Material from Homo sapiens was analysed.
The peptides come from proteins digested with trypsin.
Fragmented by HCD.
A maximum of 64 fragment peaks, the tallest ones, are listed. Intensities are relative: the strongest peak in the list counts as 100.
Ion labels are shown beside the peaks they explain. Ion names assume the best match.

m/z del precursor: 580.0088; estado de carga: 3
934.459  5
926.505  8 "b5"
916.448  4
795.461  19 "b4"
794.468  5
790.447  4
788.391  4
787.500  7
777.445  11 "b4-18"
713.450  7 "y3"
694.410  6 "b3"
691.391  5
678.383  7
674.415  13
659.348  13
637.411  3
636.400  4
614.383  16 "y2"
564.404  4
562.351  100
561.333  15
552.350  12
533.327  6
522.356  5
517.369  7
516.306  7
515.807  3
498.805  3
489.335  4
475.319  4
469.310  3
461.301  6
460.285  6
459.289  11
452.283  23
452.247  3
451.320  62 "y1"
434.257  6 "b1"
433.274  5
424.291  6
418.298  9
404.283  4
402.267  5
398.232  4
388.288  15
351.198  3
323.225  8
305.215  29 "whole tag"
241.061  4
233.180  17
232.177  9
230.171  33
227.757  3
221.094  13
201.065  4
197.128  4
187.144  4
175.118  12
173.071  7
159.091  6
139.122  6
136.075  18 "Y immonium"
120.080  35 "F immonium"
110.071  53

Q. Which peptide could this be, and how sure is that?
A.
  [TMTpro]-EFITMVVYK[TMTpro], probability 0.99

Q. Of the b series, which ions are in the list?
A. b1, b3, b4 and b5.

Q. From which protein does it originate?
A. Calpain-7 (CAPN7, Q9Y6W3), residues 604 to 612.

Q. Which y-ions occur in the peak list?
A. y1, y2 and y3.

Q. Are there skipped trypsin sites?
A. None were missed.